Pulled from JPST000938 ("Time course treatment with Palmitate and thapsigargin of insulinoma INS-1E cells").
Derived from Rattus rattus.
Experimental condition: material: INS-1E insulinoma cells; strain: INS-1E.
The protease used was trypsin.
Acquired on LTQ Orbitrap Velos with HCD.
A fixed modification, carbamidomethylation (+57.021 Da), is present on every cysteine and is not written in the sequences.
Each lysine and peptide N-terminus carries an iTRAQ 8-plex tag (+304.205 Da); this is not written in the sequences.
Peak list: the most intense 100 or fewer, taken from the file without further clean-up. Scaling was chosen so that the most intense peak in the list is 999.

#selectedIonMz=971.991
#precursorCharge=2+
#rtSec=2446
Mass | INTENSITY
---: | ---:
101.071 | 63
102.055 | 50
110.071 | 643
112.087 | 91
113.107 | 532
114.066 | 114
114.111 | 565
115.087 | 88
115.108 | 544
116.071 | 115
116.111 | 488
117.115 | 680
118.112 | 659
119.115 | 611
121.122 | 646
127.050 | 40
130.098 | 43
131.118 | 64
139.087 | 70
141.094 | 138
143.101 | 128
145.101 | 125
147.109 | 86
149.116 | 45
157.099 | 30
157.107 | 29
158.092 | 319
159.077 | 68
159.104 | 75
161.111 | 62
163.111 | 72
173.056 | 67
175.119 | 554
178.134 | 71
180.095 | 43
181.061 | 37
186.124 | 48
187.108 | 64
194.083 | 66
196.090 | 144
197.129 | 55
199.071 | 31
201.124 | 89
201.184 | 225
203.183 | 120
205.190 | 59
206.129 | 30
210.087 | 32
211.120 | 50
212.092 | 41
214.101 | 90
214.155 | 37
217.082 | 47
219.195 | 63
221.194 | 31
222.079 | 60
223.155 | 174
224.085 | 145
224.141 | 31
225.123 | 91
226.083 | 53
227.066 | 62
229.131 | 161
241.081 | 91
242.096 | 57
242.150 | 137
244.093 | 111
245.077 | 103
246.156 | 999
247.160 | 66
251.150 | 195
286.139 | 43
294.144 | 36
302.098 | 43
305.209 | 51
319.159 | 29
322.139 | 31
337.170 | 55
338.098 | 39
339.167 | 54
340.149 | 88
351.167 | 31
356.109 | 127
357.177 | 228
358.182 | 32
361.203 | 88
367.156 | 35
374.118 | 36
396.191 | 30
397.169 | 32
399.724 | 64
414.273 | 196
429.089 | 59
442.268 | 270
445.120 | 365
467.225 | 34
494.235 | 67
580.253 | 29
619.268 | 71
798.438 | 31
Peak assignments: 101.071 = immonium Q; 102.055 = immonium E; 110.071 = immonium H; 112.087 = immonium R-NH3; 113.107 = tag reporter; 114.111 = tag reporter; 115.108 = tag reporter; 116.111 = tag reporter; 117.115 = tag reporter; 118.112 = tag reporter; 119.115 = tag reporter; 121.122 = tag reporter; 157.107 = y1-H2O; 158.092 = y1-NH3; 175.119 = y1; 229.131 = y2-NH3; 246.156 = y2; 247.160 = y2 iso1; 286.139 = internal LGD; 302.098 = internal GDE; 305.209 = intact tag; 356.109 = internal DEE-H2O; 357.177 = internal LQD; 358.182 = internal LQD iso1; 374.118 = internal DEE; 414.273 = a1; 442.268 = b1; 619.268 = y5; 798.438 = b4
Call: HLQDLQLGDEEDAR (confidence 90%)
Modified residues: only the fixed ones
Chemical formula: C74[13C]7H131N24[15N]O30
Explained intensity: 62%
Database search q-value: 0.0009
Order not shown by the fragments: L2-D4, L5-D9, E10-D12